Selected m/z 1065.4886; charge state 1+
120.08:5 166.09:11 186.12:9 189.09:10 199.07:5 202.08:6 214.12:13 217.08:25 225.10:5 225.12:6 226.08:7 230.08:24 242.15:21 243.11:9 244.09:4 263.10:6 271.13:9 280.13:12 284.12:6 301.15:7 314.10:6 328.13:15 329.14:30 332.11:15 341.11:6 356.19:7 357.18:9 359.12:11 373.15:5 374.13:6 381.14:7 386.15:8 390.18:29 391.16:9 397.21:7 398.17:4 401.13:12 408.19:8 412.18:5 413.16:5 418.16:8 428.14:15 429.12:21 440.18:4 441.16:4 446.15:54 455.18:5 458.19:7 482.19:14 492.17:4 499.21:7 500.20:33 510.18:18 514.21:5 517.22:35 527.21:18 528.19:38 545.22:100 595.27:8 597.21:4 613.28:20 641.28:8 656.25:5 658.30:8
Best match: SEDNVIQNF
How sure: secure
Lower-ranked matches: -
Mass error: +3.6 ppm; Explained intensity: 66%; Bonds covered: 7 of 8; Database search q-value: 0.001; Protein: Zinc finger protein 292 (ZNF292, O60281); Residues: 1747-1755; Precursor neutral mass: 1064.481 Da
Fragment annotation:
* 120.08 = imm(F)
* 166.09 = y1
* 186.12 = internal NV-CO
* 189.09 = a2
* 202.08 = internal DN-CO
* 214.12 = internal NV
* 217.08 = b2
* 230.08 = internal DN
* 242.15 = internal IQ
* 243.11 = internal QN
* 280.13 = y2
* 329.14 = internal DNV
* 332.11 = b3
* 341.11 = internal EDN-H2O
* 356.19 = internal IQN
* 359.12 = internal EDN
* 390.18 = y3-H2O
* 408.19 = y3
* 418.16 = a4
* 428.14 = b4-H2O
* 429.12 = b4-NH3
* 446.15 = b4
* 458.19 = internal EDNV
* 517.22 = a5
* 527.21 = b5-H2O
* 528.19 = b5-NH3
* 545.22 = b5
* 641.28 = b6-NH3
* 658.30 = b6

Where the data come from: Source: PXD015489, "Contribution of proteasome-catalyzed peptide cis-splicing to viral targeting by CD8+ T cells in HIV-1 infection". The analysed material came from Homo sapiens. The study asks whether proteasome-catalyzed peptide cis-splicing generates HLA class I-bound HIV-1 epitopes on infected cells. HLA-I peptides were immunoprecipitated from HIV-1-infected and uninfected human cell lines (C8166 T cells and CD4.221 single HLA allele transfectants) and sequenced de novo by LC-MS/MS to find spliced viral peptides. No protease digestion was performed before the peptides were measured. The mass spectrometer was Orbitrap Fusion Lumos.